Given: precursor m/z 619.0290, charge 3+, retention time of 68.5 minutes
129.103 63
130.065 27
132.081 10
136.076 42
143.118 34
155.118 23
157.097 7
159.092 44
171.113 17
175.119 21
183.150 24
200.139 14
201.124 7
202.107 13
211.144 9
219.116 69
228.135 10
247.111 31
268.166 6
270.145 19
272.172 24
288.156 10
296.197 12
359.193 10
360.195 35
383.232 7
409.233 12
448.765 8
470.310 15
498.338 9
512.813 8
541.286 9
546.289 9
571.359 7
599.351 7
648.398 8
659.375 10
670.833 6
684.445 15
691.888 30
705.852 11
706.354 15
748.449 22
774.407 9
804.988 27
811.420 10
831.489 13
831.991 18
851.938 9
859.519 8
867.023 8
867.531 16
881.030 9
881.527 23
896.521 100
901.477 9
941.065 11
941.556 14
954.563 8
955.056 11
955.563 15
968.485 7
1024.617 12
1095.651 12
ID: M(ox)VLLSSLAKPDLTPVVR (confidence 99%)
Chemical formula: C83H147N21O24S | Calculated mass: 1854.0649 Da | Cleavages seen: 9 of 16 | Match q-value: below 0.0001 | Source protein: Uncharacterized protein (Esi_0457_0018, D7G1R2) | Organism: Ectocarpus siliculosus
Assignments:
| m/z | ion |
|---|---|
| 175.119 | y1 |
| 219.116 | a2 |
| 247.111 | b2 |
| 270.145 | int. LSS-H2O |
| 288.156 | int. LSS |
| 296.197 | b3-CH4SO |
| 359.193 | int. SSLA |
| 360.195 | b3 |
| 448.765 | y8^2+ |
| 470.310 | y4 |
| 512.813 | y9^2+ |
| 571.359 | y5 |
| 684.445 | y6 |
| 748.449 | y14^2+ |
| 804.988 | y15^2+ |
| 896.521 | y8 |
| 941.556 | b9-H2O |
| 1024.617 | y9 |
| 1095.651 | y10 |

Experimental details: The biological material was derived from Ectocarpus siliculosus. Conditions of this sample: strain: Ec32; material: histones from isolated nuclei; extract: acid-extracted histones, SDS-PAGE gel band, protease digest. The protein sample was treated with trypsin for digestion. Acquisition: HCD on Q Exactive HF-X.